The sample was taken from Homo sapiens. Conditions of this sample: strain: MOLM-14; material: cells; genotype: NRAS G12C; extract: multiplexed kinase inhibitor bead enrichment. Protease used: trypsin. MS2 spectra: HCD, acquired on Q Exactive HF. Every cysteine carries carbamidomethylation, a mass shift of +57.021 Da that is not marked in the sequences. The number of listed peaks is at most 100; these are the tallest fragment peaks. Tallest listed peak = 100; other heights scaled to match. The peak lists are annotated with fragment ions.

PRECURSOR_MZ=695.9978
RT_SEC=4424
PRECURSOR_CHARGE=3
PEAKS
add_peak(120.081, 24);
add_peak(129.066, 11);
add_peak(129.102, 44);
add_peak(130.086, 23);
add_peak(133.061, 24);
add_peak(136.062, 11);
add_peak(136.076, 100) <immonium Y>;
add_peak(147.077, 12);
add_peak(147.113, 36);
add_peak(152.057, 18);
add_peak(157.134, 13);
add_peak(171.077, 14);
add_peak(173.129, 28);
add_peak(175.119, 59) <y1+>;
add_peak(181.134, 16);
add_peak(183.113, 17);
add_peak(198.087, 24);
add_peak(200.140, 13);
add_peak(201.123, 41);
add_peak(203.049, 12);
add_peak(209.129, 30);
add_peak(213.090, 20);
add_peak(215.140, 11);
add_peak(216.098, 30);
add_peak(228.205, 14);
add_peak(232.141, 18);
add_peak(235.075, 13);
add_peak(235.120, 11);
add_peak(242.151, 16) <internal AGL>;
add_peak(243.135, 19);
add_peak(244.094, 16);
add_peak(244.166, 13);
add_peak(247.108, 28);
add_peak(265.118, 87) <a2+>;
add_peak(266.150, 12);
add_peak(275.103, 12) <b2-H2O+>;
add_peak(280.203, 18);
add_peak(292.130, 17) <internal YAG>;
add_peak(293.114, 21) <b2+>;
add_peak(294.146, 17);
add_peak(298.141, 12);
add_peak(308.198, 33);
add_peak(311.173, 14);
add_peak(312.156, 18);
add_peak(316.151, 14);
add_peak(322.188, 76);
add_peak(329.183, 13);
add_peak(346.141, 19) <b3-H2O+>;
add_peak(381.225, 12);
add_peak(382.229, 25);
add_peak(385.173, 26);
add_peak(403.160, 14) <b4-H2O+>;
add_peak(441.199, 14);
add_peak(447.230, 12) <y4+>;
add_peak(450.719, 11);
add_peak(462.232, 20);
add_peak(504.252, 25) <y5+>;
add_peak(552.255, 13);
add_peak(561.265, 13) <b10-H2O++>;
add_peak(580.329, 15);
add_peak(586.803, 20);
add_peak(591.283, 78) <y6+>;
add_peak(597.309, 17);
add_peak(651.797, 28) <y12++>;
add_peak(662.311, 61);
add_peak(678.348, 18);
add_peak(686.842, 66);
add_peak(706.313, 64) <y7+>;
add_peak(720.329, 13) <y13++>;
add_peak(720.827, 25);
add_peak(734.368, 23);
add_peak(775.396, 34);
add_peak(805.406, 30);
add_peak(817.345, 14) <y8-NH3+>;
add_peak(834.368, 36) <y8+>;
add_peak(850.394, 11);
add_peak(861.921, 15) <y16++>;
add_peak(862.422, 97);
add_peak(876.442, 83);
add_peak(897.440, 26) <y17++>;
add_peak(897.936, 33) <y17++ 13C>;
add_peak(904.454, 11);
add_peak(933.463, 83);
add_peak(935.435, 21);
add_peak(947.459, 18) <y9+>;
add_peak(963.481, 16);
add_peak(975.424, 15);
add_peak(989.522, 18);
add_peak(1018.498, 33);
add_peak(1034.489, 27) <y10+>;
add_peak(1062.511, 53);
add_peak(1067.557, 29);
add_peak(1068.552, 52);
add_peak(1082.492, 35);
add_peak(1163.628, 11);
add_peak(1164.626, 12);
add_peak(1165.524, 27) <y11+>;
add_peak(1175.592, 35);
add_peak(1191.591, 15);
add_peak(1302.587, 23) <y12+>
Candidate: EYAGLLHHMSLQDSGGQSR (near certain, 99%)
Mods: none
Monoisotopic mass: 2084.9698 Da
Precursor mass error: +0.9 ppm
Intensity explained: 30%
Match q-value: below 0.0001
Observed mass: 2084.972 Da
Residues the ladder does not order: E1-Y2, G4-L6, G16-S18
Likely interfering peptide: QSLEASLAETEGR (2+, m/z 695.84): 216.098 -> b2+, 232.141 -> y2+, 329.183 -> b3+, 462.232 -> y4+, 662.311 -> y6+, 775.396 -> y7+, 862.422 -> y8+, 933.463 -> y9+, 1062.511 -> y10+, 1175.592 -> y11+